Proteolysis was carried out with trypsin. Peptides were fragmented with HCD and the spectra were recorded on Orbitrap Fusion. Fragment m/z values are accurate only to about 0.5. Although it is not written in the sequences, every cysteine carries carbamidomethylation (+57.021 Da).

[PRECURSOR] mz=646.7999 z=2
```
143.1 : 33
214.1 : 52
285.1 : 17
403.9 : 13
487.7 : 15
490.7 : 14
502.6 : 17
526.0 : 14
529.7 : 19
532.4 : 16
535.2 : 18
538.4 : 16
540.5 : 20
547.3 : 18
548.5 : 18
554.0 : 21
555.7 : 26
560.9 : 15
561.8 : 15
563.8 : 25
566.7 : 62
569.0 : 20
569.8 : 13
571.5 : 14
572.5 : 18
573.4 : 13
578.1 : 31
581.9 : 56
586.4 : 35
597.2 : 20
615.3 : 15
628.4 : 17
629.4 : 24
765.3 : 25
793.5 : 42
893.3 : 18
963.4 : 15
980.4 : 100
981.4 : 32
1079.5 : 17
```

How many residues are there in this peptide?
It contains 12 residues.

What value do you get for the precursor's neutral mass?
The expression (m/z − 1.00728) × 2 evaluates to 1291.585 Da.

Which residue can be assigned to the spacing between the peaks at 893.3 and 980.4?
The match is serine (S): gap 87.1, residue mass 87.0.

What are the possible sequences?
AAAVSQDDTMQR
Certainty: 0.99

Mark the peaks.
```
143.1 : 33 [b2]
214.1 : 52 [b3]
285.1 : 17 [a4 or y2-H2O]
403.9 : 13 [unknown]
487.7 : 15 [unknown]
490.7 : 14 [y8^2+]
502.6 : 17 [unknown]
526.0 : 14 [unknown]
529.7 : 19 [unknown]
532.4 : 16 [unknown]
535.2 : 18 [y4]
538.4 : 16 [unknown]
540.5 : 20 [y9^2+]
547.3 : 18 [unknown]
548.5 : 18 [unknown]
554.0 : 21 [unknown]
555.7 : 26 [unknown]
560.9 : 15 [unknown]
561.8 : 15 [unknown]
563.8 : 25 [unknown]
566.7 : 62 [unknown]
569.0 : 20 [unknown]
569.8 : 13 [unknown]
571.5 : 14 [unknown]
572.5 : 18 [unknown]
573.4 : 13 [unknown]
578.1 : 31 [unknown]
581.9 : 56 [unknown]
586.4 : 35 [unknown]
597.2 : 20 [unknown]
615.3 : 15 [a7]
628.4 : 17 [unknown]
629.4 : 24 [unknown]
765.3 : 25 [y6]
793.5 : 42 [unknown]
893.3 : 18 [y7]
963.4 : 15 [y8-NH3]
980.4 : 100 [y8]
981.4 : 32 [y8 iso1]
1079.5 : 17 [y9]
```